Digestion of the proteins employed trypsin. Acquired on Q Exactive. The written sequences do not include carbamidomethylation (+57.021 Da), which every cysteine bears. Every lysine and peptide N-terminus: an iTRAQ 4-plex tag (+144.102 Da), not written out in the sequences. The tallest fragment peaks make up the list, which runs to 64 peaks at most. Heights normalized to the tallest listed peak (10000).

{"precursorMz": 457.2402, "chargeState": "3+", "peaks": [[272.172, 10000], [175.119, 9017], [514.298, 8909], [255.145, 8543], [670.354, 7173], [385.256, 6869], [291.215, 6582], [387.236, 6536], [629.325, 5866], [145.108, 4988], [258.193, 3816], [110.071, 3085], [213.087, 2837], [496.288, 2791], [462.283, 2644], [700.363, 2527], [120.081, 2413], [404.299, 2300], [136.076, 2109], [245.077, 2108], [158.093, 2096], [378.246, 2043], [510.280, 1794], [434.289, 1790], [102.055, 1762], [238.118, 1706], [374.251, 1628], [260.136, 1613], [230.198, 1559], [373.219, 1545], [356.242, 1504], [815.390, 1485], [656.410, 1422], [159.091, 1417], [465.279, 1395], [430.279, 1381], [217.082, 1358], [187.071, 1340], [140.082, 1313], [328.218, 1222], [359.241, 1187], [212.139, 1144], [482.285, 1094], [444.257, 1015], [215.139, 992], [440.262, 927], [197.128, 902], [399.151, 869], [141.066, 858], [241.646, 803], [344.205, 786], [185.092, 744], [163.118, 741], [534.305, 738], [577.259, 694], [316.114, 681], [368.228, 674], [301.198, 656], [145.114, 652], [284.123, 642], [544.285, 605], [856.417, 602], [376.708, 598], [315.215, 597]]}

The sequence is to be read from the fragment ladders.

Converting the precursor at m/z 457.2402 (3+) to neutral mass gives 1368.699 Da.

y ladder, starting at 19.018 for water plus a proton, read from the C-terminus:
y1 175.119: +156.101 = R
y2 272.172: +97.053 = P
y3 385.256: +113.084 = L/I
y4 514.298: +129.042 = E
y5 629.325: +115.027 = D
y6 700.363: +71.038 = A
y7 815.390: +115.027 = D
Going from the last y ion to the whole peptide (MH+): 554.32 = an open gap

b ions, from the N-terminus, starting at a proton (1.007):
b1 258.193: +257.186 = L/I with the terminal +144.10
b2 387.236: +129.043 = E
b? 670.354: +283.118 = a gap, perhaps P + W
b? 856.417: +186.063 = a gap, perhaps W, or A + D, or E + G

Joining the ladders at b 387.236 and y 815.390: 168.09 = a gap, perhaps A + P

Putting the steps together: LE[168.09]DADELPR. This is not a full sequence. Read L as L or I.

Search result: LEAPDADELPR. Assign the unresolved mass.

AP weighs 168.090, for the gap of 168.09.
Total: 1368.701 Da calculated, 1368.699 Da from the precursor.

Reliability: firm, 99%
Matched peaks: 272.172 (y2); 175.119 (y1); 514.298 (y4); 255.145 (y2-NH3); 670.354 (b5); 385.256 (y3); 387.236 (b2); 629.325 (y5); 145.108 (tag ion); 258.193 (b1); 213.087 (internal PD); 496.288 (y4-H2O); 700.363 (y6); 245.077 (internal DE); 158.093 (y1-NH3); 102.055 (imm(E)); 230.198 (a1); 815.390 (y7); 430.279 (a3); 217.082 (internal DE-CO); 187.071 (internal DA); 359.241 (a2); 440.262 (b3-H2O); 399.151 (internal PDAD); 185.092 (internal PD-CO); 316.114 (internal ADE); 368.228 (y3-NH3); 284.123 (internal APD); 856.417 (b7)